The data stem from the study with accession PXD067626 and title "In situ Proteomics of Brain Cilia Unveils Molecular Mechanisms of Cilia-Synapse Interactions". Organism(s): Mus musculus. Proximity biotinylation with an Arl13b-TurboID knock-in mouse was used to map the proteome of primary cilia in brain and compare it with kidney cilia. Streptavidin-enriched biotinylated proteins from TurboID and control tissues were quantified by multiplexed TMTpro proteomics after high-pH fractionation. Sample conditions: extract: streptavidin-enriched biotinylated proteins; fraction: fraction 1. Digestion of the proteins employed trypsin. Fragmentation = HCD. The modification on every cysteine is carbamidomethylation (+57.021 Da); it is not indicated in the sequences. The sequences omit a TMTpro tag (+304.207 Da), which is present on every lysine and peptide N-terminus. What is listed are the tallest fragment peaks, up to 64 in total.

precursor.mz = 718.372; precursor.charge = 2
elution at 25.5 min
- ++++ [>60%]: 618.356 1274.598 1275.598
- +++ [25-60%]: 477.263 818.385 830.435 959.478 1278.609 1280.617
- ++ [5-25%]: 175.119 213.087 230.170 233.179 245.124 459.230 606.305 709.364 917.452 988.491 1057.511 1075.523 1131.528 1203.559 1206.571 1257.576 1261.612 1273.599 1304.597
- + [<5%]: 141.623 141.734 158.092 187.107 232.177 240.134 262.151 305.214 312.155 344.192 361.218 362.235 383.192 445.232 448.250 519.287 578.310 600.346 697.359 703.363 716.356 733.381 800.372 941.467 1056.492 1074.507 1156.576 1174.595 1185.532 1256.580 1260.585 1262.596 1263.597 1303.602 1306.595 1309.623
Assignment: GDEPDVASVSR
Match confidence: secure, 99%
Could also be: none
Formula: C53[13C]7H99N15[15N]2O23 | Calculated mass: 1434.7275 Da | Explained intensity: 55% | Cleavages seen: 10 of 10 | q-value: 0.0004 | Protein match: Elongation factor-like GTPase 1 (Efl1, Q8C0D5) | Organism: Mus musculus | Observed mass: 1434.729 Da | Residues whose order the peaks leave open: none
Annotated peaks: 618.356 -> y6+, 959.478 -> y9+, 818.385 -> b5+, 830.435 -> y8+, 477.263 -> b2+, 606.305 -> b3+, 709.364 -> parent-H2O++, 175.119 -> y1+, 988.491 -> b7+, 917.452 -> b6+, 245.124 -> y2-NH3+, 1057.511 -> b8-H2O+, 1261.612 -> b10+, 213.087 -> int(PD), 1075.523 -> b8+, 941.467 -> y9-H2O+, 448.250 -> y4+, 1074.507 -> y10+, 1174.595 -> b9+, 158.092 -> y1-NH3+, 519.287 -> y5+, 262.151 -> y2+, 578.310 -> a3+, 600.346 -> y6-H2O+, 733.381 -> y7+, 716.356 -> y7-NH3+, 362.235 -> b1+, 312.155 -> int(PDV), 703.363 -> b4+, 187.107 -> int(SV), 361.218 -> y3+, 1056.492 -> y10-H2O+, 344.192 -> y3-NH3+, 1156.576 -> b9-H2O+, 305.214 -> whole tag, 383.192 -> int(PDVA), 800.372 -> b5-H2O+